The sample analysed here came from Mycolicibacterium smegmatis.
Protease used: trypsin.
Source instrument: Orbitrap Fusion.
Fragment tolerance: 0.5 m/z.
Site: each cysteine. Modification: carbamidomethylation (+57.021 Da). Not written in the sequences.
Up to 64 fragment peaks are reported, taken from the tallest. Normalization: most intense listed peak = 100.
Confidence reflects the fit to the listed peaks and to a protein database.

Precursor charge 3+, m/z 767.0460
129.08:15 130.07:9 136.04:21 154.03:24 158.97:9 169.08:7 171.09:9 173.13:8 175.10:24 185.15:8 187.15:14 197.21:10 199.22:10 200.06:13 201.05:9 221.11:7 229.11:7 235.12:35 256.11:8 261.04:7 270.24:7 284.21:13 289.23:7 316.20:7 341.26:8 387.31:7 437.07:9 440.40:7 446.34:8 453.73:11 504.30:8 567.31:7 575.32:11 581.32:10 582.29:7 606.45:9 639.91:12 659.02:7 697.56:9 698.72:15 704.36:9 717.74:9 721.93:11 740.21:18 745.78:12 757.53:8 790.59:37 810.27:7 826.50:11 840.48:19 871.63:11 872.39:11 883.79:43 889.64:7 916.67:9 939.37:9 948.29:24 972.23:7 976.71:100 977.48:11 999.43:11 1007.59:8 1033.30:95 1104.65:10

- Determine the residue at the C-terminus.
  R = arginine.

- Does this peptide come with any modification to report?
  Modified: yes (oxidation on M2).

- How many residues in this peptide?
  The peptide has 21 residues.

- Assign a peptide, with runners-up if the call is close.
  SM[Oxidation]LGESVTSLEVYLGGVDRDR, 99%

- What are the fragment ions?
  175.10 [y(1)]; 446.34 [y(3)]; 575.32 [y(10)(2+)]; 639.91 [y(11)(2+)]; 740.21 [y(13)(2+)]; 790.59 [y(14)(2+)]; 883.79 [y(16)(2+)]; 948.29 [y(17)(2+)]; 976.71 [y(18)(2+)]; 1033.30 [y(19)(2+)]; 235.12 [b(2)]; 387.31 [b(4)-18]; 136.04 [imm Y]

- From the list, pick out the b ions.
  b2.